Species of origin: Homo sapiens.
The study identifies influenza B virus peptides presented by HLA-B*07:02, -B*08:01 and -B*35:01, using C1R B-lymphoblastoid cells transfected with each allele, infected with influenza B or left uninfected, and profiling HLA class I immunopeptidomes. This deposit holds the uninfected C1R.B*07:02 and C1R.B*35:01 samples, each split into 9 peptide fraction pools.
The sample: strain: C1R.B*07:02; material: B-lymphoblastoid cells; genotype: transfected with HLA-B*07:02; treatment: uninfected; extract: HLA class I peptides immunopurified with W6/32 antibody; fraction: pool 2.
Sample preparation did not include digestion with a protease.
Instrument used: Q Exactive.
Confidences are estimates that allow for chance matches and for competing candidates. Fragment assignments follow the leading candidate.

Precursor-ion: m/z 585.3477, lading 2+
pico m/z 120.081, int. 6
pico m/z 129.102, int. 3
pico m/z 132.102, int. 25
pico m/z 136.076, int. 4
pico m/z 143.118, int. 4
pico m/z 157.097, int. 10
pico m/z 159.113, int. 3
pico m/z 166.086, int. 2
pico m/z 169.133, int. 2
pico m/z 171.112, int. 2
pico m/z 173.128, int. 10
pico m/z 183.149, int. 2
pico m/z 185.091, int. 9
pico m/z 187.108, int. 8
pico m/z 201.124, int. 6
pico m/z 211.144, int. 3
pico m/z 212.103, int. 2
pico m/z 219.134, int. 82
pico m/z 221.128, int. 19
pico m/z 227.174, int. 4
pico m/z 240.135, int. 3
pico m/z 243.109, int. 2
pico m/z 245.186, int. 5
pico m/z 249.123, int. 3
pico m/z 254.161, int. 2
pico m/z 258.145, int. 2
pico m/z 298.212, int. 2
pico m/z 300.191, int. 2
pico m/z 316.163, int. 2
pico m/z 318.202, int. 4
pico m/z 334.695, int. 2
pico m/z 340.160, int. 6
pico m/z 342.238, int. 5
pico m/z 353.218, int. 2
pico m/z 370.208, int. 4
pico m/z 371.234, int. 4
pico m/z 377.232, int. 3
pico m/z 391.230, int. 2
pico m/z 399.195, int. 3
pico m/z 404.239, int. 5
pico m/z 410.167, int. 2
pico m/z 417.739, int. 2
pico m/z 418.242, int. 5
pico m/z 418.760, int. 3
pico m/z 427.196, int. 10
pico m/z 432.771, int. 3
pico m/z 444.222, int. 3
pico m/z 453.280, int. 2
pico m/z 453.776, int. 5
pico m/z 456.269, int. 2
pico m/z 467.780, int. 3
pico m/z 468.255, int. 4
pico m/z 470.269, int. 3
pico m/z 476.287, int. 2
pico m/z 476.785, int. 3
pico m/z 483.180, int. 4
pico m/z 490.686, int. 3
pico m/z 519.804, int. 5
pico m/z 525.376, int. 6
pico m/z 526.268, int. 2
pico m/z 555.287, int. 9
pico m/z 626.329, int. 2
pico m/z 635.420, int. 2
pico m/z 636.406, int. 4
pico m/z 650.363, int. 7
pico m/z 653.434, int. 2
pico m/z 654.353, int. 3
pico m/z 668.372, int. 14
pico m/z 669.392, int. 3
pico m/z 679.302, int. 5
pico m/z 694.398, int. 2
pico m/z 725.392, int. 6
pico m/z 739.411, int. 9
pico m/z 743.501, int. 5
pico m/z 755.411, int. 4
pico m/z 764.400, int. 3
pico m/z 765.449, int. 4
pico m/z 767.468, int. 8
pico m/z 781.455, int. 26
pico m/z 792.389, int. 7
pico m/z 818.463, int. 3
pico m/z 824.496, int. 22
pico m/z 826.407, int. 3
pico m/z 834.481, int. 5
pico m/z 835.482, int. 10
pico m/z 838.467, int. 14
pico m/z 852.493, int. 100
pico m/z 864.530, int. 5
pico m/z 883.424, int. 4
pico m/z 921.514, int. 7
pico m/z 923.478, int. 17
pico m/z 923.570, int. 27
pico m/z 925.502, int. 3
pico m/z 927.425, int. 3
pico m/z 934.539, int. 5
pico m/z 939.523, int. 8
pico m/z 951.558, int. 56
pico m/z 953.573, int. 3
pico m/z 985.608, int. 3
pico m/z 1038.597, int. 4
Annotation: 132.102 [y1 +L], 219.134 [y2 +S], 318.202 [y3 +V], 743.501 [y7], 985.608 [y9 +NQ], 185.091 [b2 +SP], 427.196 [b4 +NQ], 555.287 [b5 +K], 668.372 [b6 +L], 334.695 [b6(2+)], 781.455 [b7 +L], 391.230 [b7(2+)], 852.493 [b8 +A], 951.558 [b9 +V], 476.287 [b9(2+)], 1038.597 [b10 +S], 519.804 [b10(2+)], 201.124 [y2-H2O], 300.191 [y3-H2O], 371.234 [y4-H2O], 410.167 [b4-NH3], 650.363 [b6-H2O], 834.481 [b8-H2O], 417.739 [b8-H2O(2+)], 418.242 [b8-NH3(2+)], 934.539 [b9-NH3], 157.097 [a2], 824.496 [a8], 923.570 [a9], 143.118 [int AV-CO], 159.113 [int VS-CO], 171.112 [int AV], 187.108 [int VS], 212.103 [int PN], 227.174 [int LL], 240.135 [int AVS-H2O], 243.109 [int NQ], 258.145 [int AVS], 298.212 [int LLA], 340.160 [int PNQ], 468.255 [int PNQK]
Likeliest peptide: SPNQKLLAVSL (confidence 99%)
Elemental formula: C52H92N14O16; Monoisotopic mass: 1168.6816 Da; Error: -0.6 ppm; Bond coverage: 8 of 10; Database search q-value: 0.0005; Species: Homo sapiens; Precursor neutral mass: 1168.681 Da